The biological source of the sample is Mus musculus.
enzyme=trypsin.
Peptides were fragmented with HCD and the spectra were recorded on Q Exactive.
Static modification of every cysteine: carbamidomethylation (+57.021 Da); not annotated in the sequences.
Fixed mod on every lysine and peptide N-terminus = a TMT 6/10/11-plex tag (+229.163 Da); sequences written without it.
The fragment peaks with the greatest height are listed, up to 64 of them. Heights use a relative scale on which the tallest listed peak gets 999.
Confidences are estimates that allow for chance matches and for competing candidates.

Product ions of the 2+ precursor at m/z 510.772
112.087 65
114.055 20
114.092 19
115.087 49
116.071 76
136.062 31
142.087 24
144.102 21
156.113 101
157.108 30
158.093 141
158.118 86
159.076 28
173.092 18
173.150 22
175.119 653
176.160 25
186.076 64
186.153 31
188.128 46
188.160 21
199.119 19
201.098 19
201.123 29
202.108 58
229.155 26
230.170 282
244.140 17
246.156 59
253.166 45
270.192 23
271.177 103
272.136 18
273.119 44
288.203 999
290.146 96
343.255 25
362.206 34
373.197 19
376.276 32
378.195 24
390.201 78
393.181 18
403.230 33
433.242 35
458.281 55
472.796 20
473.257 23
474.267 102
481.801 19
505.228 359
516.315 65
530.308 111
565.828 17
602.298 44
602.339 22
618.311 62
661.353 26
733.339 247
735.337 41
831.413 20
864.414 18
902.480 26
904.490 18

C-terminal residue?
R (arginine).

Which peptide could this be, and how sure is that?
DAMADIR (probable)

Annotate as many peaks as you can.
288.203	y2
175.119	y1
230.170	whole tag
733.339	b5
158.093	y1-NH3
271.177	y2-NH3
474.267	y4
112.087	Imm-R-NH3
618.311	b4
403.230	y3
157.108	y1-H2O
270.192	y2-H2O

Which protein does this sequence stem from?
Coiled-coil domain-containing protein 158 (Ccdc158, Q8CDI6), residues 126 to 132.

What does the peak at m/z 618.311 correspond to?
The annotation at m/z 618.311 is b4, which stands for the first 4 residues (DAMA), charge 1+.